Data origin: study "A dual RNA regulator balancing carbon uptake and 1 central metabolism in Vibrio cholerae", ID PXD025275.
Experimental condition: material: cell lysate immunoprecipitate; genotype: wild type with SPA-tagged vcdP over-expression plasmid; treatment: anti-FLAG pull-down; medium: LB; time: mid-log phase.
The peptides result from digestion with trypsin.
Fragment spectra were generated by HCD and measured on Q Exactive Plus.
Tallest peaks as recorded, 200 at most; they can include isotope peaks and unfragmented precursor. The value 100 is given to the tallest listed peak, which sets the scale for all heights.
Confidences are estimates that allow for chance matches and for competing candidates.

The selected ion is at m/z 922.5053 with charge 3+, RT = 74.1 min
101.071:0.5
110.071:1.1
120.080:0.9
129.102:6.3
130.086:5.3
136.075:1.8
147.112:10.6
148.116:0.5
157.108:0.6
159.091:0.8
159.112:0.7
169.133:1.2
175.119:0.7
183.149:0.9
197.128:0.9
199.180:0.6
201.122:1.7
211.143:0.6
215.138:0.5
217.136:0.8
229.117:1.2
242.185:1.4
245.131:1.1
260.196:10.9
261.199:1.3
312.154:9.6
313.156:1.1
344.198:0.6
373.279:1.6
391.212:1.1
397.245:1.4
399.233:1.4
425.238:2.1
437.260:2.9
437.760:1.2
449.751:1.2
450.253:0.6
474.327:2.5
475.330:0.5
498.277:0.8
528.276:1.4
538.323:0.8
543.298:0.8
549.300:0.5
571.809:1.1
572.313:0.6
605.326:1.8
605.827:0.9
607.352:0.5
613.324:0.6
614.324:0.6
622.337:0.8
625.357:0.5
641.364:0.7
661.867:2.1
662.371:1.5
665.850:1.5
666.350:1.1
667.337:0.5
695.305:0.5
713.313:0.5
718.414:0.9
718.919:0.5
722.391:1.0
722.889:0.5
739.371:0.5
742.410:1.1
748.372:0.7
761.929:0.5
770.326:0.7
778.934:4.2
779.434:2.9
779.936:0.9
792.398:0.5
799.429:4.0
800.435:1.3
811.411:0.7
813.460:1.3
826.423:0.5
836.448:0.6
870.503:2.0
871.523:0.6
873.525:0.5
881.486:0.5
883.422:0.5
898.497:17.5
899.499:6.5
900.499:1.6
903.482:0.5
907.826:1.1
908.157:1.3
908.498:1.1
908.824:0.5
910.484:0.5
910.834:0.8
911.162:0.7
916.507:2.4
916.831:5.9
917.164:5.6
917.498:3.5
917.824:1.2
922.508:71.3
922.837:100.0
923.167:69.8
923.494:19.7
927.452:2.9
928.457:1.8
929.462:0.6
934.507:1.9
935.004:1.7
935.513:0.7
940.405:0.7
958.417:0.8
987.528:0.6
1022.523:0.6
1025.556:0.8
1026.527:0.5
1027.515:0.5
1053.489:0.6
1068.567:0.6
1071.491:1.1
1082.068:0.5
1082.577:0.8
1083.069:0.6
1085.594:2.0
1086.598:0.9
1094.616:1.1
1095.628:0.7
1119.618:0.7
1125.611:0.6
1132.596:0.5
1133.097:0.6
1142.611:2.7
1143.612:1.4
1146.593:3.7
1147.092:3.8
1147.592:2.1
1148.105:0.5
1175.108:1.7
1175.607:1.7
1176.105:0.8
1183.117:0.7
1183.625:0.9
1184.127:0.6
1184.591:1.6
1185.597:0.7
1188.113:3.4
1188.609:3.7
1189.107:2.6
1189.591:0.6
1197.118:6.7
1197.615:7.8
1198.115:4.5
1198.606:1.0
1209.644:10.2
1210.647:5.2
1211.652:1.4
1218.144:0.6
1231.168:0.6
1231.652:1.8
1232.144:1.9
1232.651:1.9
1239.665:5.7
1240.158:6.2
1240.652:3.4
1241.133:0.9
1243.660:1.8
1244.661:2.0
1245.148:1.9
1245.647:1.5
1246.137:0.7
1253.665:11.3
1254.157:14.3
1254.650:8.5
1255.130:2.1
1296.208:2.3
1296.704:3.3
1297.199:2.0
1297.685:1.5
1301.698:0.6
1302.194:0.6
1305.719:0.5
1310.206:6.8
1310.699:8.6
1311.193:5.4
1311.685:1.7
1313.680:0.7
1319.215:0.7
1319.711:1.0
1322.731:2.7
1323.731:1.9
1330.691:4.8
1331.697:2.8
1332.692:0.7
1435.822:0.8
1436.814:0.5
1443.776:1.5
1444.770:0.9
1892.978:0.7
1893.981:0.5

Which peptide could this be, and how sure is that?
RIEELTGVPVDIISTGPDRNETIIK [confident]

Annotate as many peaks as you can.
129.102 is y1-H2O; 130.086 is y1-NH3; 147.112 is y1; 148.116 is y1 M+1; 169.133 is internal VP-CO; 197.128 is internal VP; 201.122 is internal IS; 215.138 is internal LT; 229.117 is internal DI; 242.185 is y2-H2O; 260.196 is y2; 261.199 is y2 M+1; 312.154 is internal PVD; 313.156 is internal PVD M+1; 373.279 is y3; 391.212 is b7-H2O^2+; 399.233 is b3; 425.238 is internal PVDI; 437.260 is y7^2+; 437.760 is y7^2+ M+1; 449.751 is b8^2+; 450.253 is b8^2+ M+1; 474.327 is y4; 475.330 is y4 M+1; 498.277 is b9^2+; 528.276 is b4; 538.323 is internal PVDII; 543.298 is y9^2+; 571.809 is y10^2+; 572.313 is y10^2+ M+1; 605.326 is b11^2+; 605.827 is b11^2+ M+1; 613.324 is y11-H2O^2+; 622.337 is y11^2+; 625.357 is internal PVDIIS; 641.364 is b5; 661.867 is b12^2+; 662.371 is b12^2+ M+1; 665.850 is y12^2+; 666.350 is y12^2+ M+1; 718.414 is b13^2+; 718.919 is b13^2+ M+1; 722.391 is y13^2+; 722.889 is y13^2+ M+1; 742.410 is b6; 761.929 is b14^2+; 778.934 is y14^2+; 779.434 is y14^2+ M+1; 779.936 is y14^2+ M+2; 799.429 is b7; 800.435 is b7 M+1; 836.448 is y15^2+; 870.503 is a8; 898.497 is b8; 899.499 is b8 M+1; 900.499 is b8 M+2; 916.507 is p-H2O^3+; 916.831 is p-NH3^3+; 917.164 is p-NH3^3+ M+1; 917.498 is p-NH3^3+ M+2; 922.508 is p^3+; 922.837 is p^3+ M+1; 923.167 is p^3+ M+2; 923.494 is p^3+ M+3; 934.507 is y17^2+; 935.004 is y17^2+ M+1; 935.513 is y17^2+ M+2; 1068.567 is y9-NH3; 1082.068 is b20^2+; 1082.577 is b20^2+ M+1; 1083.069 is b20^2+ M+2; 1085.594 is y9; 1086.598 is y9 M+1; 1094.616 is b10; 1095.628 is b10 M+1; 1119.618 is y21^2+; 1142.611 is y10; 1143.612 is y10 M+1; 1146.593 is b21^2+; 1147.092 is b21^2+ M+1; 1147.592 is b21^2+ M+2; 1188.113 is b22-H2O^2+; 1188.609 is b22-H2O^2+ M+1; 1189.107 is b22-H2O^2+ M+2; 1197.118 is b22^2+; 1197.615 is b22^2+ M+1; 1198.115 is b22^2+ M+2; 1198.606 is b22^2+ M+3; 1209.644 is b11; 1210.647 is b11 M+1; 1211.652 is b11 M+2; 1239.665 is y23-H2O^2+; 1240.158 is y23-H2O^2+ M+1; 1240.652 is y23-H2O^2+ M+2; 1243.660 is y11; 1244.661 is b23-H2O^2+; 1253.665 is b23^2+; 1254.157 is b23^2+ M+1; 1254.650 is b23^2+ M+2; 1296.208 is y24-H2O^2+; 1296.704 is y24-H2O^2+ M+1; 1297.199 is y24-H2O^2+ M+2; 1310.206 is b24^2+; 1310.699 is b24^2+ M+1; 1311.193 is b24^2+ M+2; 1311.685 is b24^2+ M+3; 1322.731 is b12; 1323.731 is b12 M+1; 1330.691 is y12; 1331.697 is y12 M+1; 1332.692 is y12 M+2; 1435.822 is b13; 1436.814 is b13 M+1; 1443.776 is y13; 1444.770 is y13 M+1; 1892.978 is b18; 1893.981 is b18 M+1

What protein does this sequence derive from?
Adenylosuccinate synthetase (purA, Q9KNX8), residues 402 to 426.

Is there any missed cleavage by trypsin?
2 left uncut: after R1 and R19.

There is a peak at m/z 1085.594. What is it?
For m/z 1085.594, the assignment is y9: the last 9 residues (PDRNETIIK), charge 1+.

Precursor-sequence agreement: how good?
Calculated m/z 922.5063 implies an error of -1.1 ppm.